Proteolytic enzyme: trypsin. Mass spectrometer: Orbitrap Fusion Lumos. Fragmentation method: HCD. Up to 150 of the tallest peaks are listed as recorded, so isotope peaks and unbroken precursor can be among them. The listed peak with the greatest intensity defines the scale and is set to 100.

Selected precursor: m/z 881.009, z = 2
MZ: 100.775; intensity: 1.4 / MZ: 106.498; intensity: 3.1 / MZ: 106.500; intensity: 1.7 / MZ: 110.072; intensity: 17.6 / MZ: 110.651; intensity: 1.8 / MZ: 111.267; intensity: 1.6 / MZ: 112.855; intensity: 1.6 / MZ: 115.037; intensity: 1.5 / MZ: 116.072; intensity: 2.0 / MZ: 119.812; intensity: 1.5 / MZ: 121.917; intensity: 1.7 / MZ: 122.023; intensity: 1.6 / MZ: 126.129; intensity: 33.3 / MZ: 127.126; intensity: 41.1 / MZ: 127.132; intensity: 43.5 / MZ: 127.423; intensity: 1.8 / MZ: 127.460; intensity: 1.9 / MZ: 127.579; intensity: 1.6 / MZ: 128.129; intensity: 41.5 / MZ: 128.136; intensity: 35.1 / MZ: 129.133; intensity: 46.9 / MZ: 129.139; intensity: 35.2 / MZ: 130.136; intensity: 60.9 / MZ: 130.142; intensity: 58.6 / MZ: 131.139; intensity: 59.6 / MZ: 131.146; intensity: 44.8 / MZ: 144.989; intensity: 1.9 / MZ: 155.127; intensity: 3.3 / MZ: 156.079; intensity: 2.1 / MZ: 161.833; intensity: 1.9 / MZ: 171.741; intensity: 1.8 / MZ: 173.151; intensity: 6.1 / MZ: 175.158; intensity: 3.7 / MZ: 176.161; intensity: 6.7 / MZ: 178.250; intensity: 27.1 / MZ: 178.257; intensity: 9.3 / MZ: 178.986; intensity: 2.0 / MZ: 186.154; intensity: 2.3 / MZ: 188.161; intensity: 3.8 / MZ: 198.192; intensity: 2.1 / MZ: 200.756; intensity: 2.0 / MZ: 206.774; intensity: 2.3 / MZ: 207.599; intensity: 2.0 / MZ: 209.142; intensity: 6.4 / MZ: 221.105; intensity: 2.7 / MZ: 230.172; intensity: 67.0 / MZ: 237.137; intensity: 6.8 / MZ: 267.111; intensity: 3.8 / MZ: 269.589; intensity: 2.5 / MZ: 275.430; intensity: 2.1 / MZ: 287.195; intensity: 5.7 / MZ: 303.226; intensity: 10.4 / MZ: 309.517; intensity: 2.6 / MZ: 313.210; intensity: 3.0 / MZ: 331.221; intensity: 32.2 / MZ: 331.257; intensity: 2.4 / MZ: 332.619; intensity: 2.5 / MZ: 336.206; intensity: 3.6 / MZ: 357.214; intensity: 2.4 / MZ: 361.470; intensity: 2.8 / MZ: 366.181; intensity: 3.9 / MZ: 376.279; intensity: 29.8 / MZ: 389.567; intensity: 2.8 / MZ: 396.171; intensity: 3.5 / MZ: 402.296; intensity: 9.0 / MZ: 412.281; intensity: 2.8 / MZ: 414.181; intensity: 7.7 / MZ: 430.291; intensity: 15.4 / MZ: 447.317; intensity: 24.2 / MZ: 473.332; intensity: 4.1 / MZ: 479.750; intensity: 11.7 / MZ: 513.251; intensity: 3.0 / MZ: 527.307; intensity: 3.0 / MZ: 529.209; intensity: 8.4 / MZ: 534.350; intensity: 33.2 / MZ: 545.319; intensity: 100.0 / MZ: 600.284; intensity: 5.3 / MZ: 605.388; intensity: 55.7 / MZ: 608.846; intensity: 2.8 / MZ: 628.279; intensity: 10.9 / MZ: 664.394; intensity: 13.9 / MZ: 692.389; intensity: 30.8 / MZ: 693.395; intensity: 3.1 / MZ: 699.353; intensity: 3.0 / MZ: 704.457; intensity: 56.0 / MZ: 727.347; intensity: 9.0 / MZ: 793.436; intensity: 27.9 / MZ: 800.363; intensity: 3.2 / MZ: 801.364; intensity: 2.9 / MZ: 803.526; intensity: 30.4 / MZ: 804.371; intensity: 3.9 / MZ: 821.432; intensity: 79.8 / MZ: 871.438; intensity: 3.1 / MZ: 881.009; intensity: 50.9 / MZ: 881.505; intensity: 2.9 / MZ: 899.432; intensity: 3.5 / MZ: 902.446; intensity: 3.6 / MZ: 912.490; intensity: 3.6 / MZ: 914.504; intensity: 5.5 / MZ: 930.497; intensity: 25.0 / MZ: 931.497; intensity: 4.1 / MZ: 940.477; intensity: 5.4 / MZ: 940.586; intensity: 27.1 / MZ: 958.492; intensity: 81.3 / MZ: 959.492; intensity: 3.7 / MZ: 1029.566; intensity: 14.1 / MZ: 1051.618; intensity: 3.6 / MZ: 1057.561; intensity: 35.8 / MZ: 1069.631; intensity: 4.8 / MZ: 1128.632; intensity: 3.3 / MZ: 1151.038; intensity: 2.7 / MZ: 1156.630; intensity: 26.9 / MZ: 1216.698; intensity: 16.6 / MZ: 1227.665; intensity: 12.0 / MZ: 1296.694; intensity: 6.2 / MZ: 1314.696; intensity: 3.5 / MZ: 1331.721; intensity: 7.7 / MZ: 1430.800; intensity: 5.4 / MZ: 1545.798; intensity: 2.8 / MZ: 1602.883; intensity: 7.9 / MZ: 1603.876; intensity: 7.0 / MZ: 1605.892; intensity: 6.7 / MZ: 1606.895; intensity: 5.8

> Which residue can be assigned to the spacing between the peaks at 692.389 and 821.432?
Observed 129.043, residue mass 129.043, matched to glutamate (E).

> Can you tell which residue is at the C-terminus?
K = lysine.

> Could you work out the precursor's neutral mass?
1760.003 Da, which is the difference m/z − 1.00728 multiplied by 2.

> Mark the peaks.
b3: 545.319
b6: 958.492
b5: 821.432
intact tag: 230.172
reporter: 130.136
reporter: 131.139
reporter: 130.142
y5: 704.457
y4: 605.388
p^2: 881.009
reporter: 129.133
reporter: 131.146
reporter: 127.132
reporter: 128.129
reporter: 127.126
b7: 1057.561
reporter: 129.139
reporter: 128.136
reporter: 126.129
y3: 534.350
b1: 331.221
b4: 692.389
y6: 803.526
y1: 376.279
a5: 793.436
y7: 940.586
b8: 1156.630
a6: 930.497
y2: 447.317
imm. H: 110.072
y9: 1216.698
b2: 430.291
a7: 1029.566
a4: 664.394
b9: 1227.665
b6^2: 479.750
a1: 303.226
a2: 402.296
internal DFEH: 529.209
internal FEH: 414.181
y10: 1331.721
internal HV: 237.137
internal HV-CO: 209.142
b10-H2O: 1296.694
b6-H2O: 940.477
y11: 1430.800
y8: 1069.631
a6 13C: 931.497
internal EHV: 366.181
internal EH: 267.111
b6 13C: 959.492
internal HVV: 336.206
y8-H2O: 1051.618
internal FEH-H2O: 396.171
b10: 1314.696
a8: 1128.632
b4 13C: 693.395
internal FEHV: 513.251
b3-H2O: 527.307
p^2 13C: 881.505
b2-H2O: 412.281
internal VVAS: 357.214

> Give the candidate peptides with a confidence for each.
[+229.1629]-TVDFEHVVASAK[+229.1629]
Match probability: 0.99
Other candidates: none

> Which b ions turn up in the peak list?
b1, b2, b3, b4, b5, b6, b7, b8, b9 and b10.